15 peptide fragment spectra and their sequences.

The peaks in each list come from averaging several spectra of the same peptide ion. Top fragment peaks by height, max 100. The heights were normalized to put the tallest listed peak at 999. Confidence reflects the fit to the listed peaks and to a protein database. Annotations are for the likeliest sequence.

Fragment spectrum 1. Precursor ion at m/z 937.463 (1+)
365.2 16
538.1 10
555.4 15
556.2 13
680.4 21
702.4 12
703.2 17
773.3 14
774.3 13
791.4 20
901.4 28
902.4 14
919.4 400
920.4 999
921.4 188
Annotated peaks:
ion	m/z
y6	680.4
precursor-H2O	919.4
precursor-NH3	920.4
Peptide: QEVTDFAK 90%
Mods: none
Calculated monoisotopic mass: 936.4553 Da
Cleavages seen: 1 of 7

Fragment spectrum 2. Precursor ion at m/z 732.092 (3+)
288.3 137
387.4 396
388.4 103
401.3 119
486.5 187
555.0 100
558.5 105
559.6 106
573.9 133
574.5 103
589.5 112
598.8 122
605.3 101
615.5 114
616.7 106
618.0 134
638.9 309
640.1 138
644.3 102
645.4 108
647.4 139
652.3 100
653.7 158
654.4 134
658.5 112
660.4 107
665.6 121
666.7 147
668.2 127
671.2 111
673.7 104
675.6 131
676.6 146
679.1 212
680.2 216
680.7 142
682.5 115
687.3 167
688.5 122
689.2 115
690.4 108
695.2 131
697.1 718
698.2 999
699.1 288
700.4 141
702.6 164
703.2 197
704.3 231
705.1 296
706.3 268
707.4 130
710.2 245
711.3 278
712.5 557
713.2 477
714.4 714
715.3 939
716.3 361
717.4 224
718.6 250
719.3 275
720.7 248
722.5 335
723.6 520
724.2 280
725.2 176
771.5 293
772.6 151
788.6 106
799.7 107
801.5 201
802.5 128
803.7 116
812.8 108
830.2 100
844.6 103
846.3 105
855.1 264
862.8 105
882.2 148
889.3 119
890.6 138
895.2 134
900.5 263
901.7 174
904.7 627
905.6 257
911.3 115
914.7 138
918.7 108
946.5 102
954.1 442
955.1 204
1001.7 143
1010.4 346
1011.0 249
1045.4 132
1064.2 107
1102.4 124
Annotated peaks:
ion	m/z
y2 +IR	288.3
y3 +V	387.4
y4 +V	486.5
y6 +DL	714.4
y7 +G	771.5
y8 +E	900.5
y17²⁺	918.7
b11²⁺	555.0
b14²⁺ +SVE	712.5
b17²⁺ +GDL	855.1
b18²⁺ +V	904.7
b19²⁺ +V	954.1
b20²⁺ +I	1010.4
b13-H2O²⁺	638.9
y3 13C	388.4
y7 13C	772.6
Peptide: VAGMAKPNLIISVEGDLVVIR 99%
Mods: none
Calculated monoisotopic mass: 2193.2555 Da
Cleavages seen: 9 of 20

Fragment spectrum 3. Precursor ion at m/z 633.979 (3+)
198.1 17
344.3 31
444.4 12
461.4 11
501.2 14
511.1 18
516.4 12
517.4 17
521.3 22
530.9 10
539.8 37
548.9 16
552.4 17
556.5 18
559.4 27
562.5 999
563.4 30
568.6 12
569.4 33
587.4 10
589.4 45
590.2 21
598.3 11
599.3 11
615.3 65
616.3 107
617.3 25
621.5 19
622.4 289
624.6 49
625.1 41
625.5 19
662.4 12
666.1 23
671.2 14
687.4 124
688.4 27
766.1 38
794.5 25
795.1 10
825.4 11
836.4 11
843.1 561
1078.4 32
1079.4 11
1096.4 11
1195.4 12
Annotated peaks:
ion	m/z
y6	687.4
y6²⁺	344.3
y13²⁺	666.1
y15²⁺ +PC	766.1
y16²⁺ +G	794.5
y17³⁺ +P	562.5
y17²⁺ or b9	843.1
y6 13C	688.4
Peptide: QSPGPCGSEVATVPETGRK 90%
Mods: none
Calculated monoisotopic mass: 1898.9156 Da
Cleavages seen: 5 of 18

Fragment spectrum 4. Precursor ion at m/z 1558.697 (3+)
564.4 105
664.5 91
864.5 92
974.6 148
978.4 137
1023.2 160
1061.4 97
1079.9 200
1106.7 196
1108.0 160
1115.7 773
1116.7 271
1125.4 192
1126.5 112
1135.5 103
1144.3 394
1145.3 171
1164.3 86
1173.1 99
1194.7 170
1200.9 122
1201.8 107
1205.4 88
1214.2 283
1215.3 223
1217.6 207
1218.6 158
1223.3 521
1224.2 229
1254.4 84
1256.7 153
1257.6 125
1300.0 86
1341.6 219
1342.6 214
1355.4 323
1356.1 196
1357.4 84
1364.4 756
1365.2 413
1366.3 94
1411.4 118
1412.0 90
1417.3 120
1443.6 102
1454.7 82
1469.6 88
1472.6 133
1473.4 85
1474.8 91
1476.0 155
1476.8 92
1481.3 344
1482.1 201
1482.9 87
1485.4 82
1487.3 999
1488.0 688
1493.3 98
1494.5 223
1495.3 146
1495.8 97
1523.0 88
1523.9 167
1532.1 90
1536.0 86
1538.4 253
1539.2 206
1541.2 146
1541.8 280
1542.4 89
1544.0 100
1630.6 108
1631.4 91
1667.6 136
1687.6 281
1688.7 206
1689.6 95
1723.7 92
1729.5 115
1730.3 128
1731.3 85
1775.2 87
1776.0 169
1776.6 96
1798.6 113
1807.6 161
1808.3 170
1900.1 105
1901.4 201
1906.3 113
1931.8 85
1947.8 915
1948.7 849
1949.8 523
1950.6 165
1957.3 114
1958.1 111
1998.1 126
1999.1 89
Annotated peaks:
ion	m/z
y7	864.5
y8 +N	978.4
y9 +F	1125.4
y10 +E	1254.4
y11 +S	1341.6
y12 +M	1472.6
y14 +GT	1630.6
y15 +G	1687.6
y17 +PY	1947.8
y17²⁺	974.6
y20²⁺ +PGQ	1115.7
y22²⁺ +GT	1194.7
y31²⁺	1729.5
y32²⁺ +R	1807.6
y32³⁺	1205.4
y39³⁺	1487.3
b5	564.4
b9	1061.4
b10 +R	1217.6
b12 +PE	1443.6
b17²⁺	1023.2
b19²⁺ +IE	1144.3
b21²⁺ +GT	1223.3
b23²⁺ +PG	1300.0
b24²⁺ +Q	1364.4
b26²⁺ +PY	1494.5
b27²⁺ +G	1523.0
b30²⁺ +GTM	1667.6
b32²⁺ +SE	1775.2
b21-H2O²⁺	1214.2
b24-H2O²⁺	1355.4
y9 13C	1126.5
b10 13C	1218.6
y11 13C	1342.6
y12 13C	1473.4
y14 13C	1631.4
y15 13C	1688.7
y17 13C	1948.7
Peptide: TNPNHPTLWRPEYGSYMIEGTPGQPYGGTMSEFNTVEDNMR 99%
Mods: none
Calculated monoisotopic mass: 4673.0686 Da
Cleavages seen: 18 of 40

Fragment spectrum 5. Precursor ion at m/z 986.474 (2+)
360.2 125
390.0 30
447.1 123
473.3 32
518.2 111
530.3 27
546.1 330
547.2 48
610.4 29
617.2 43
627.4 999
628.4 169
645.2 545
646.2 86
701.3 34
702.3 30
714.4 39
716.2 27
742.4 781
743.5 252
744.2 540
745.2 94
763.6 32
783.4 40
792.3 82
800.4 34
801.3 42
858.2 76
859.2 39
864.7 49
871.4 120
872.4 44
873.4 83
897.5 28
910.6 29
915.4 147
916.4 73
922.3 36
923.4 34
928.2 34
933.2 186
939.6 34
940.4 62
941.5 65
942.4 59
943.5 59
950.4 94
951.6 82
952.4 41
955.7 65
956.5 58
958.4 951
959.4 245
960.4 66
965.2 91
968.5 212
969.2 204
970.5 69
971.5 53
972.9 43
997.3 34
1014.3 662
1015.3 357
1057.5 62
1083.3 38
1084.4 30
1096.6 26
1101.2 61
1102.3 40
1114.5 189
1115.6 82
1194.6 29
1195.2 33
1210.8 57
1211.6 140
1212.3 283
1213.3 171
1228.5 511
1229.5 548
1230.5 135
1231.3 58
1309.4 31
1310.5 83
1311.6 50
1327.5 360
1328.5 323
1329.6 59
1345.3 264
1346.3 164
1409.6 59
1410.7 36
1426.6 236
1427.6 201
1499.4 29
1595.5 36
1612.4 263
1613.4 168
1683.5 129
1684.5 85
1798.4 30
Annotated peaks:
ion	m/z
y3 +ANR	360.2
y4 +L	473.3
y5 +G	530.3
y6 +P	627.4
y7 +D	742.4
y8 +E	871.4
y9 +S	958.4
y10 +V	1057.5
y11 +G	1114.5
y12 +N	1228.5
y13 +V	1327.5
y14 +V	1426.6
y16²⁺ +GV	792.3
y17²⁺ +Y	873.4
b3 +Q(-17.03)DY	390.0
b4 +G	447.1
b5 +V	546.1
b6 +V	645.2
b7 +V	744.2
b8 +N	858.2
b9 +G	915.4
b10 +V	1014.3
b13 +SED	1345.3
b15 +PG	1499.4
b16 +L	1612.4
b17 +A	1683.5
y9-H2O	940.4
y12-NH3	1211.6
y13-H2O	1309.4
y13-NH3	1310.5
y14-NH3	1409.6
b10-NH3	997.3
b11-H2O	1083.3
b12-H2O	1212.3
b16-NH3	1595.5
a5	518.2
a6	617.2
a7	716.2
b5 13C	547.2
y6 13C	628.4
b6 13C	646.2
y7 13C	743.5
b7 13C	745.2
b8 13C	859.2
y8 13C	872.4
b9 13C	916.4
y9 13C	959.4
b10 13C	1015.3
y11 13C	1115.6
b12-H2O 13C	1213.3
y13-NH3 13C	1311.6
y13 13C	1328.5
b13 13C	1346.3
y14-NH3 13C	1410.7
y14 13C	1427.6
b16 13C	1613.4
b17 13C	1684.5
Peptide: Q(-17.03)DYGVVVNGVSEDPGLANR 99%
Mods: cyclisation to pyroglutamate on Q1
Calculated monoisotopic mass: 1970.9334 Da
Cleavages seen: 16 of 18

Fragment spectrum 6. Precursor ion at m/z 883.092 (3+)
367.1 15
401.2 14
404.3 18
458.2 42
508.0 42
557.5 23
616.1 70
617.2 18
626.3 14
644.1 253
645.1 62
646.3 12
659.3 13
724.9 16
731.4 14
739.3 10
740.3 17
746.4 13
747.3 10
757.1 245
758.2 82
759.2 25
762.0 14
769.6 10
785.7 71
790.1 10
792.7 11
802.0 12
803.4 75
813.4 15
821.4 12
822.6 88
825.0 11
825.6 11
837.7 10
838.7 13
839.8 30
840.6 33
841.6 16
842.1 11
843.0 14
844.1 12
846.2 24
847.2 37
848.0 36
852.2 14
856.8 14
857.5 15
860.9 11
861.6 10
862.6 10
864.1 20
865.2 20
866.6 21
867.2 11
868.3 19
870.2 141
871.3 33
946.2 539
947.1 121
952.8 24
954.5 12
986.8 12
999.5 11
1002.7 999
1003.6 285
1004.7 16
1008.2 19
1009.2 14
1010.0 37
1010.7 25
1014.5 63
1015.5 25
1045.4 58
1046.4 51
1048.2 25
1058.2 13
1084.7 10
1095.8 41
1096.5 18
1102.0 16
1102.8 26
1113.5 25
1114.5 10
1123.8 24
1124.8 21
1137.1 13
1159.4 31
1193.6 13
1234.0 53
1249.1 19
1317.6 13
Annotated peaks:
ion	m/z
y9	1014.5
y10 +V	1113.5
y17²⁺	946.2
y18²⁺ +L	1002.7
b4	458.2
b5 +W	644.1
b6 +L	757.1
b7 +L	870.2
b5 13C	645.1
b6 13C	758.2
b7 13C	871.3
y9 13C	1015.5
y10 13C	1114.5
Peptide: Q(-17.03)EC(+57.02)GWLLPTMMGFVPADVELDKK 99%
Mods: cyclisation to pyroglutamate on Q1 and carbamidomethylation on C3
Calculated monoisotopic mass: 2646.2532 Da
Cleavages seen: 6 of 22

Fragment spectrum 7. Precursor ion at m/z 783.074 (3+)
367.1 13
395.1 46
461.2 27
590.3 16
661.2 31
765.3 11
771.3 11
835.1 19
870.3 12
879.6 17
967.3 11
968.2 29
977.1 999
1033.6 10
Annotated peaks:
ion	m/z
y4	461.2
y6 +AE	661.2
y17²⁺	977.1
b4	395.1
y17-H2O²⁺	968.2
Peptide: Q(-17.03)GLLPSLEDLLFYTIAEGQEK 90%
Mods: cyclisation to pyroglutamate on Q1
Calculated monoisotopic mass: 2346.1995 Da
Cleavages seen: 3 of 20

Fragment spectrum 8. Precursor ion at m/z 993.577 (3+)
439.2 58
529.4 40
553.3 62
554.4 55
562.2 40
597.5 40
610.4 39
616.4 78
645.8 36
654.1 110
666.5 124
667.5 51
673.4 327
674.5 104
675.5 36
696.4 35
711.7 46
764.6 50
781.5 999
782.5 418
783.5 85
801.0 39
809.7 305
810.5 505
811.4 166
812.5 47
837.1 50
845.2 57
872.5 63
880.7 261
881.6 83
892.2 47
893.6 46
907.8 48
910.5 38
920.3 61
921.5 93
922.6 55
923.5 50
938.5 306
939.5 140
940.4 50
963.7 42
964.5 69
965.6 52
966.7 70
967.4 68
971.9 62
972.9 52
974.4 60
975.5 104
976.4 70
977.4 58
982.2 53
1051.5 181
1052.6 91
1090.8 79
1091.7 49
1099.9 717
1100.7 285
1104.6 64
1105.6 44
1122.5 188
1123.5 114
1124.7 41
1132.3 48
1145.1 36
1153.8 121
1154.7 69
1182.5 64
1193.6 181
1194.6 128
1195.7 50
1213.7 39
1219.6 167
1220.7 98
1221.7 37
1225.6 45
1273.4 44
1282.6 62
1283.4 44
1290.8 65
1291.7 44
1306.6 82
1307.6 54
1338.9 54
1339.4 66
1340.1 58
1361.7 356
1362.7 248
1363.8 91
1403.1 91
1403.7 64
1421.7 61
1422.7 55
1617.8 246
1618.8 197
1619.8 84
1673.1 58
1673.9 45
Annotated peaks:
ion	m/z
y4	529.4
y5 +S	616.4
y6 +G	673.4
y7 +H	810.5
y8 +Q	938.5
y9 +L	1051.5
y10 +A	1122.5
y11 +A	1193.6
y12 +I	1306.6
y12²⁺	654.1
y13 +D	1421.7
y15 +PV	1617.8
y17²⁺ +AA	880.7
y21²⁺	1099.9
y23²⁺ +ID	1213.7
b5	553.3
b6 +I	666.5
b7 +D	781.5
b11	1219.6
b12 +A	1290.8
b13 +A	1361.7
b16²⁺ +PVD	837.1
b17²⁺ +I	893.6
b19²⁺ +AA	964.5
b22²⁺ +LQH	1153.8
b24²⁺ +GS	1225.6
b26²⁺ +LL	1338.9
y8-NH3	921.5
y15²⁺ or y23³⁺	809.7
b27²⁺ or y27-H2O²⁺	1403.1
b6 13C	667.5
y6 13C	674.5
b7 13C	782.5
y7 13C	811.4
y8-NH3 13C	922.6
y8 13C	939.5
y9 13C	1052.6
y10 13C	1123.5
y11 13C	1194.6
b11 13C	1220.7
b12 13C	1291.7
y12 13C	1307.6
b13 13C	1362.7
y13 13C	1422.7
y15 13C	1618.8
Peptide: RLVLAIDPLLDAAPVDIAALQHGSLLQR 99%
Mods: none
Calculated monoisotopic mass: 2977.7077 Da
Cleavages seen: 17 of 27

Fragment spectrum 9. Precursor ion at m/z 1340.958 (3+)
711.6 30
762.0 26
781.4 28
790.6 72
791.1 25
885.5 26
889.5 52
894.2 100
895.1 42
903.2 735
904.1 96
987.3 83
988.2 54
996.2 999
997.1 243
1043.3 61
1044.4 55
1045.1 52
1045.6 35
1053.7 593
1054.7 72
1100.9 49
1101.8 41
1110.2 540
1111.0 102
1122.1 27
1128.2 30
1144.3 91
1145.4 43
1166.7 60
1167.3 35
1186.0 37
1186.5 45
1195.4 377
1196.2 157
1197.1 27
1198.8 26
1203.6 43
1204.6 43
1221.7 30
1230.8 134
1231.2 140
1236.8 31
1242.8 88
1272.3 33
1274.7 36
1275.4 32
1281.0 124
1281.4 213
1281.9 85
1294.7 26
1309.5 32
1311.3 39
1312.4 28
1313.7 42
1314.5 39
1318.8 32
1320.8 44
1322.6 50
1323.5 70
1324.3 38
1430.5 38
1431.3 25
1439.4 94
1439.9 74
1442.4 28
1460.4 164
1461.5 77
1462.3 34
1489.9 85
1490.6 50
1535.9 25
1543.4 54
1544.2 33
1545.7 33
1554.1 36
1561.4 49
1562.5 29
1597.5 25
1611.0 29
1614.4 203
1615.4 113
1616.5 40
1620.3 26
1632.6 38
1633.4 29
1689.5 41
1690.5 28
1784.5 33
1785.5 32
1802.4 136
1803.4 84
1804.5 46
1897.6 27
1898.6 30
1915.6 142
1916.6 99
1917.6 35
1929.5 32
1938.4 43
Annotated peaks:
ion	m/z
y8	889.5
y11 +SQV	1203.6
y12 +A	1274.7
y17²⁺	903.2
y18²⁺ +W	996.2
y19²⁺ +D	1053.7
y20²⁺ +L	1110.2
y21²⁺ +L	1166.7
y22²⁺ +G	1195.4
y23²⁺ +A	1230.8
y24²⁺ +T	1281.4
y27²⁺ +GQM	1439.4
y28²⁺ +T	1489.9
y34³⁺	1242.8
b9	1043.3
b10 +T	1144.3
b13 +GQM	1460.4
b14 +T	1561.4
b15 +A	1632.6
b16 +G	1689.5
b17 +L	1802.4
b18 +L	1915.6
b12-H2O	1311.3
b13-H2O	1442.4
b14-H2O	1543.4
b15-H2O	1614.4
b10 13C	1145.4
b13 13C	1461.5
b14 13C	1562.5
b15-H2O 13C	1615.4
b15 13C	1633.4
b16 13C	1690.5
b17 13C	1803.4
b18 13C	1916.6
Peptide: Q(-17.03)AIDDDC(+57.02)NQTGQMTAGLLDWPQGTFASQVTLEGDKVK 99%
Mods: cyclisation to pyroglutamate on Q1 and carbamidomethylation on C7
Calculated monoisotopic mass: 4019.8517 Da
Cleavages seen: 14 of 36

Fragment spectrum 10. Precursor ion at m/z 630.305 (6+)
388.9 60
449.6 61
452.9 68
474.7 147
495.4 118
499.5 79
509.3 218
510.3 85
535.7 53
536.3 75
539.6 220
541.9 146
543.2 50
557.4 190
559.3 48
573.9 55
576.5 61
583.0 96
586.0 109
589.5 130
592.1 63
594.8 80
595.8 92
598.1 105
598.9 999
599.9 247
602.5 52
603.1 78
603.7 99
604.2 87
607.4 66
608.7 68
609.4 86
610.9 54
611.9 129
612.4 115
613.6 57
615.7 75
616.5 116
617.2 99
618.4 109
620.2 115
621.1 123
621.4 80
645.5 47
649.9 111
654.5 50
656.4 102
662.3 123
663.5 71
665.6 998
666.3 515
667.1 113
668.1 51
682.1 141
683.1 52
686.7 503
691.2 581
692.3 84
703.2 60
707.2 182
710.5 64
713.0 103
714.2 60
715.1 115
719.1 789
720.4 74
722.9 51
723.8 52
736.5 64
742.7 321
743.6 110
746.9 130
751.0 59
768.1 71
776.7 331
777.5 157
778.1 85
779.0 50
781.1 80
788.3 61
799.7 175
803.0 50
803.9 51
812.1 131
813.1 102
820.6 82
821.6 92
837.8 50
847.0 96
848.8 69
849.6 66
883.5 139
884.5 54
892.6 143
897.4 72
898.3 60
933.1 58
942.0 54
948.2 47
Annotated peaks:
ion	m/z
y5	691.2
y17³⁺	665.6
y19³⁺ +AC(+57.02)	742.7
b8²⁺	509.3
b9²⁺ +F	583.0
b13²⁺	776.7
b15²⁺ +AC(+57.02)	892.6
y18³⁺ or b12²⁺	719.1
y5 13C	692.3
Peptide: TKAEWC(+57.02)QIFDGTDAC(+57.02)VTPVLTLEEALHHQHNR 90%
Mods: carbamidomethylation on C6 and carbamidomethylation on C15
Calculated monoisotopic mass: 3775.7835 Da
Cleavages seen: 5 of 31

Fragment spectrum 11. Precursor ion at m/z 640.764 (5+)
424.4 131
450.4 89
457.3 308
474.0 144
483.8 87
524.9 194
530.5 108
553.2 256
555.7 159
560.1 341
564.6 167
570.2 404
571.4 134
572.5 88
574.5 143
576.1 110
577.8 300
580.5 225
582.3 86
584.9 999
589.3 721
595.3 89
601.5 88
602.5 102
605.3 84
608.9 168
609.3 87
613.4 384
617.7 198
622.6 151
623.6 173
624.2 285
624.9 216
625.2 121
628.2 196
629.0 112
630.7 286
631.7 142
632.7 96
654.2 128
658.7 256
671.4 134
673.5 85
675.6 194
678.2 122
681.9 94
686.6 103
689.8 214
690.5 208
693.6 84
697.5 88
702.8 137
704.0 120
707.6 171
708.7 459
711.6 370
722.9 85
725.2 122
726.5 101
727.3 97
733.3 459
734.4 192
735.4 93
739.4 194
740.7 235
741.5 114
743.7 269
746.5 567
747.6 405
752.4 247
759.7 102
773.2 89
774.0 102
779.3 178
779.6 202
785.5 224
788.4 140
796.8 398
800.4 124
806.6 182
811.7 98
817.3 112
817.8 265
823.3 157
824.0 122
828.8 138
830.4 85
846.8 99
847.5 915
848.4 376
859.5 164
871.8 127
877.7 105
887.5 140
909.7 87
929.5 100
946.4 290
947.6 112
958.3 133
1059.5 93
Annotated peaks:
ion	m/z
y3 +YFK	457.3
y4 +I	570.2
y5 +Y	733.3
y6 +N	847.5
y7 +V	946.4
y8 +L	1059.5
b11²⁺	584.9
y5 13C	734.4
y6 13C	848.4
y7 13C	947.6
Peptide: QTQGKIQGLITNLAKKTSMVLVNYIYFK 99%
Mods: none
Calculated monoisotopic mass: 3198.7839 Da
Cleavages seen: 7 of 27

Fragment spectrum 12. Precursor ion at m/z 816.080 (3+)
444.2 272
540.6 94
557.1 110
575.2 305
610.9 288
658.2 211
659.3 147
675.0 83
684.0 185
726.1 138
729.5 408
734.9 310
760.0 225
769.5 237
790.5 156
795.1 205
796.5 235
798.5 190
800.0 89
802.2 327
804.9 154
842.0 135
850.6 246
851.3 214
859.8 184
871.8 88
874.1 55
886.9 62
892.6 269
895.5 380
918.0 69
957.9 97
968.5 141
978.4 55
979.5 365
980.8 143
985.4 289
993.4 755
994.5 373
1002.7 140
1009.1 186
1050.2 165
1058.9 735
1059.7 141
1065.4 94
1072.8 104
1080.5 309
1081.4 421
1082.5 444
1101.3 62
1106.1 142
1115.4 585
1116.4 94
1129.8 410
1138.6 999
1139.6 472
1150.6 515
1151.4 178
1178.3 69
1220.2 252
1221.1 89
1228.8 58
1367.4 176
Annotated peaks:
ion	m/z
y4	444.2
y5 +I	557.1
y6 +T	658.2
y7 +A	729.5
y8 +Y	892.6
y9 +S	979.5
y10 +T	1080.5
y19²⁺	1082.5
y20²⁺ +L	1138.6
b11²⁺	684.0
b14²⁺ +TSY	859.8
b18²⁺	1058.9
b19²⁺ +L	1115.4
b20²⁺ +A	1150.6
b11-H2O²⁺	675.0
b19-H2O²⁺	1106.1
Peptide: (+42.01)-QLM(+15.99)DNEVLM(+15.99)AFTSYATIILAK 90%
Mods: acetylation on the N-terminus, oxidation on M3 and oxidation on M9
Calculated monoisotopic mass: 2445.2171 Da
Cleavages seen: 12 of 20

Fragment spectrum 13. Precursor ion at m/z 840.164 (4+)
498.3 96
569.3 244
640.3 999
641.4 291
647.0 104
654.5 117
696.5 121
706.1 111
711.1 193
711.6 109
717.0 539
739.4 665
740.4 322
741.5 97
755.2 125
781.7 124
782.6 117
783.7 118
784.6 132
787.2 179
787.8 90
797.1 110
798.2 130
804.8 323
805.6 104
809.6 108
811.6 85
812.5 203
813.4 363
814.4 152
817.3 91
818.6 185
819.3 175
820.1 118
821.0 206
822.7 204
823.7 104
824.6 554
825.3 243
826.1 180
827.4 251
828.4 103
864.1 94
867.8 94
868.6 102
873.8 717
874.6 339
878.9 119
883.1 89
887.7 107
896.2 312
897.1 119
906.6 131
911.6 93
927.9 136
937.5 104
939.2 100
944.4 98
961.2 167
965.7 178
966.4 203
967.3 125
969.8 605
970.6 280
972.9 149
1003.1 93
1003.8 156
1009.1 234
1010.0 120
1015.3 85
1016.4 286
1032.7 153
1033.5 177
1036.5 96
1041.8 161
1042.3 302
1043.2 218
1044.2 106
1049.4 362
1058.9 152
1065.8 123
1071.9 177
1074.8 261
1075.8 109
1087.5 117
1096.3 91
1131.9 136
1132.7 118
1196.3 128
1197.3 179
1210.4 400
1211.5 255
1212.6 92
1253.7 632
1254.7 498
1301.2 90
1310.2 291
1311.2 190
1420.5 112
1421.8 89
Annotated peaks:
ion	m/z
y4	498.3
y5 +A	569.3
y6 +A	640.3
y7 +V	739.4
y9 +NL	966.4
y16²⁺	896.2
y17²⁺ +F	969.8
y19²⁺ +PI	1074.8
y19³⁺	717.0
b10	1210.4
b11²⁺ +P	654.5
b13²⁺ +IF	784.6
b22²⁺	1310.2
b22³⁺	873.8
y6 13C	641.4
y7 13C	740.4
y9 13C	967.3
b10 13C	1211.5
Peptide: YAVEDFKEIDPIFGTM(+15.99)KDFENLVAAVHDK 99%
Mods: oxidation on M16
Calculated monoisotopic mass: 3356.6275 Da
Cleavages seen: 9 of 28

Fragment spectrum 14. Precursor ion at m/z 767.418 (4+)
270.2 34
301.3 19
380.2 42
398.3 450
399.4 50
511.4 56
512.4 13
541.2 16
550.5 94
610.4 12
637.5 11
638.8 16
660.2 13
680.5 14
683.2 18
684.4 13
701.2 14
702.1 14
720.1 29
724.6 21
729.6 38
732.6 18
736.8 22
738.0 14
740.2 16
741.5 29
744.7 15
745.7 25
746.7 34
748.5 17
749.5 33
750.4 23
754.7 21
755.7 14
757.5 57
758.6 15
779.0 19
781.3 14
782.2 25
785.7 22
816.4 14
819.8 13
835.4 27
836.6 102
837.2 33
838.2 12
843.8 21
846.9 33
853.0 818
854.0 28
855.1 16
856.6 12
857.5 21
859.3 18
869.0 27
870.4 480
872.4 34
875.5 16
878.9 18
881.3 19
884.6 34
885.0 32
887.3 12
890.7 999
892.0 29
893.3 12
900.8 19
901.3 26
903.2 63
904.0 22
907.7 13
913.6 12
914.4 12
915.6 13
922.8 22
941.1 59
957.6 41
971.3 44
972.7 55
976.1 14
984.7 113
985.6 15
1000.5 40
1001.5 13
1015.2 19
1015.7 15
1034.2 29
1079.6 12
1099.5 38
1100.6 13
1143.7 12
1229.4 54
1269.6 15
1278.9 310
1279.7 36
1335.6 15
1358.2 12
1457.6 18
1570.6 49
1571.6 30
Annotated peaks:
ion	m/z
y4	398.3
y5 +L	511.4
y7 +NV	724.6
y18²⁺	984.7
y19²⁺ +V	1034.2
b10	1000.5
b11 +V	1099.5
b11²⁺	550.5
b17²⁺	901.3
b18²⁺ +I	957.6
b23²⁺	1229.4
b24²⁺ +V	1278.9
y4-H2O	380.2
b9-NH3	870.4
b17-H2O²⁺	892.0
y4 13C	399.4
y5 13C	512.4
b10 13C	1001.5
b11 13C	1100.6
Peptide: VKPGYLGTAIVPYDVQVIDEQGNVLPPGK 99%
Mods: none
Calculated monoisotopic mass: 3065.6437 Da
Cleavages seen: 8 of 28

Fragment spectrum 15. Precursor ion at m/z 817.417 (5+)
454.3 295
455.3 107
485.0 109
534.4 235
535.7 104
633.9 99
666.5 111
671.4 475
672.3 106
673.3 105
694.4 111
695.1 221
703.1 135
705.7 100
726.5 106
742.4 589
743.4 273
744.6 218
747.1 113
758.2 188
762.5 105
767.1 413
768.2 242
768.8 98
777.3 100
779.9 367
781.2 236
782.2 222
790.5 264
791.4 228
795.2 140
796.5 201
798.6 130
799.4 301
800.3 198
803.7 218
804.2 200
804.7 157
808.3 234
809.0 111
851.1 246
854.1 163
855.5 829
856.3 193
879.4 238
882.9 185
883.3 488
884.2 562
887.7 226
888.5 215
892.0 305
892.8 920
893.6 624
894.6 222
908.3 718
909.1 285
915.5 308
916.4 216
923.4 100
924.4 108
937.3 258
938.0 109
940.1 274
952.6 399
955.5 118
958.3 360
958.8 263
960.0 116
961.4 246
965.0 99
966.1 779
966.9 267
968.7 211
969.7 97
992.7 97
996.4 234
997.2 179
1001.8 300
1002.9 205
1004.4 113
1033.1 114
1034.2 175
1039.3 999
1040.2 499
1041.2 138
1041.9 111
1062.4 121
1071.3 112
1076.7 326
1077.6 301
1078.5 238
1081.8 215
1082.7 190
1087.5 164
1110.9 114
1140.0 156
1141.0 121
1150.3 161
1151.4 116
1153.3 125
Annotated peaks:
ion	m/z
y4	534.4
y5 +H	671.4
y6 +A	742.4
y7 +I	855.5
y8 +L	968.7
y15²⁺	892.8
y22³⁺	884.2
b9	924.4
b24³⁺	892.0
b26³⁺ +AQ	958.3
b28³⁺ +NE	1039.3
y5 13C	672.3
y6 13C	743.4
y8 13C	969.7
Peptide: Q(-17.03)IDDVLSVASVRPAVLQVEC(+57.02)HPYLAQNELIAHC(+57.02)QAR 99%
Mods: cyclisation to pyroglutamate on Q1, carbamidomethylation on C20 and carbamidomethylation on C33
Calculated monoisotopic mass: 4082.0466 Da
Cleavages seen: 10 of 35

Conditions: The sample comes from Rattus norvegicus. Fragmentation type: CID. MS2 resolution: low (0.5 m/z tolerance).